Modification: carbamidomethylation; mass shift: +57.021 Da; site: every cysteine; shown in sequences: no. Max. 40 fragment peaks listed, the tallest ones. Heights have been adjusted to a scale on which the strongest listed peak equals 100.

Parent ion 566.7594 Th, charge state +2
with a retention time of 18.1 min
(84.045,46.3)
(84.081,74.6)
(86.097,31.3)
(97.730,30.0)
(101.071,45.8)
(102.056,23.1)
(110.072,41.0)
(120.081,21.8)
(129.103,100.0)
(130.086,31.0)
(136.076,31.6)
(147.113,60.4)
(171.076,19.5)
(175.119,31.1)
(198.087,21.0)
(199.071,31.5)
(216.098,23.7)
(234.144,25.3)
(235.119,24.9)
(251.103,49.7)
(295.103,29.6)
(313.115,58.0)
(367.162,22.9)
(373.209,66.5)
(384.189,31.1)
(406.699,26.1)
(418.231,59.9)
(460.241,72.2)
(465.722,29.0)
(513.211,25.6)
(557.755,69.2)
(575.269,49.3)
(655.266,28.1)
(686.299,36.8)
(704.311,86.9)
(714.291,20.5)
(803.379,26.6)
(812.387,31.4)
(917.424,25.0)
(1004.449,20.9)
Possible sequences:
1. QSNVEDSPEK 0.99
Modifications: none | Elemental formula: C45H73N13O21 | Calculated monoisotopic mass: 1131.5044 Da | Precursor mass error: -0.1 ppm | Explained intensity: 63% | Species: Mus musculus | Stretches of unproven order: P8-E9
Interpreted peaks: Imm-E-H2O at 84.045, Imm-K-NH3 at 84.081, a1 at 101.071, Imm-E at 102.056, y1-H2O at 129.103, y1-NH3 at 130.086, y1 at 147.113, b2-H2O at 198.087, b2-NH3 at 199.071, b2 at 216.098, b3-NH3 at 313.115, y3 at 373.209, y4 at 460.241, precursor-H2O++ at 557.755, y5 at 575.269, b6-H2O at 655.266, y6-H2O at 686.299, y6 at 704.311, y7 at 803.379, y8 at 917.424, y9 at 1004.449

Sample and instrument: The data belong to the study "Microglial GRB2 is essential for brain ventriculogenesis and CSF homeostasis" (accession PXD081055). Organism(s): Mus musculus. Digestion enzyme: trypsin. MS/MS on Q Exactive Plus, fragmentation by HCD.